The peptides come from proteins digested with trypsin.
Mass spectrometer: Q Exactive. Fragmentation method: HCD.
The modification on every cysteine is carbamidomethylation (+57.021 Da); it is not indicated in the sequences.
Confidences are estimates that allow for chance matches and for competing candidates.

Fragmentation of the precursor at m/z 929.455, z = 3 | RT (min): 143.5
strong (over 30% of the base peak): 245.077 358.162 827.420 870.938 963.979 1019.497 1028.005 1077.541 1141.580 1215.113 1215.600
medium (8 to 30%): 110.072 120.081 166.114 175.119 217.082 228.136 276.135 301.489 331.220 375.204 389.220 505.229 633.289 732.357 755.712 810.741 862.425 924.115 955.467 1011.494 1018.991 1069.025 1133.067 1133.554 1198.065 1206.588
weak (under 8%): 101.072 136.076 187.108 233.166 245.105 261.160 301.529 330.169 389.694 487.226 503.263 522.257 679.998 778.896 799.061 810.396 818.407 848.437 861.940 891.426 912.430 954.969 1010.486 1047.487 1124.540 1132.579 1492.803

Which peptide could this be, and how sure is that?
DEIFQVQWSPHNETILASSGTDRR
Probability correct: 99%

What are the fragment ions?
y1 +R 175.119
y2 +R 331.220
y2++ 166.114
y7++ 389.694
y14++ 778.896
y15++ +P 827.420
y16++ +S 870.938
y17++ +W 963.979
y18++ +Q 1028.005
y19++ +V 1077.541
y20++ +Q 1141.580
y21++ +F 1215.113
b2 +DE 245.077
b3 +I 358.162
b4 +F 505.229
b5 +Q 633.289
b6 +V 732.357
y16-NH3++ 862.425
y17-H2O++ 954.969
y17-NH3++ 955.467
y18-H2O++ 1018.991
y18-NH3++ 1019.497
y19-NH3++ 1069.025
y20-NH3++ 1133.067
y21-NH3++ 1206.588
a2 217.082
a3 330.169
int(QV) 228.136
int(IF-CO) 233.166
int(IF) 261.160
int(FQ) 276.135
int(FQV) 375.204
int(IFQ) 389.220
int(FQVQ) 503.263
imm(Q) 101.072
imm(H) 110.072
imm(F) 120.081

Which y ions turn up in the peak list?
y1, y2, y7, y14, y15, y16, y17, y18, y19, y20 and y21.